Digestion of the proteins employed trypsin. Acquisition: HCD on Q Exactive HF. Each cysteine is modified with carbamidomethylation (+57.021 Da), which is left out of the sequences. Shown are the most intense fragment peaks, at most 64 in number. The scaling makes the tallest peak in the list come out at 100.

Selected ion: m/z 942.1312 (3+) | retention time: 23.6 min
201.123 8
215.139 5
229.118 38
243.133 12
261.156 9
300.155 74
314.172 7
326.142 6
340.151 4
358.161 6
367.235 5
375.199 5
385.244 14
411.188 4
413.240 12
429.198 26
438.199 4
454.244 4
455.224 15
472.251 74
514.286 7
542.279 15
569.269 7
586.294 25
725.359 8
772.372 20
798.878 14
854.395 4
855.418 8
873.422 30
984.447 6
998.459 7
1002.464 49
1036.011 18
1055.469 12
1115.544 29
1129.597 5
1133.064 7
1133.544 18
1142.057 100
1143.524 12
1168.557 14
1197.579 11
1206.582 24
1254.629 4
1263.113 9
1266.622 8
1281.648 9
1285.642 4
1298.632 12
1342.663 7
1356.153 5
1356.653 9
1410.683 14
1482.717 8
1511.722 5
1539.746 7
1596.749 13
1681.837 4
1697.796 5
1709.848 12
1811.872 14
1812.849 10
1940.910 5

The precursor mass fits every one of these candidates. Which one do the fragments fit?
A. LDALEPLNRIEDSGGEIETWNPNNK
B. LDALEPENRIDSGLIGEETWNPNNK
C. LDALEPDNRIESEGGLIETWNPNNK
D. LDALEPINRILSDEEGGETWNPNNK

Option C.

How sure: 99%
Marked peaks:
y2 +NK: 261.16
y3 +N: 375.20
y4 +P: 472.25
y5 +N: 586.29
y6 +W: 772.37
y7 +T: 873.42
y8 +E: 1002.46
y9 +I: 1115.54
y11 +GL: 1285.64
y12 +G: 1342.66
y18^2+: 1036.01
y20^2+ +PD: 1142.06
y21^2+ +E: 1206.58
y22^2+ +L: 1263.11
y23^2+ +A: 1298.63
y24^2+ +D: 1356.15
b2 +LD: 229.12
b3 +A: 300.16
b4 +L: 413.24
b5 +E: 542.28
b11: 1266.62
b13 +SE: 1482.72
b14 +G: 1539.75
b15 +G: 1596.75
b15^2+: 798.88
b16 +L: 1709.85
b16^2+: 855.42
y4-18: 454.24
y4-17: 455.22
y5-17: 569.27
y8-18: 984.45
y20-18^2+: 1133.06
y20-17^2+: 1133.54
y21-18^2+: 1197.58
b21-17^2+: 1168.56
a2: 201.12
a4: 385.24
a5: 514.29
a16: 1681.84
internal-LE-28: 215.14
internal-LE: 243.13
internal-ALE: 314.17
internal-DALE: 429.20
internal-PDNRIE: 725.36
y24^2+ 13C: 1356.65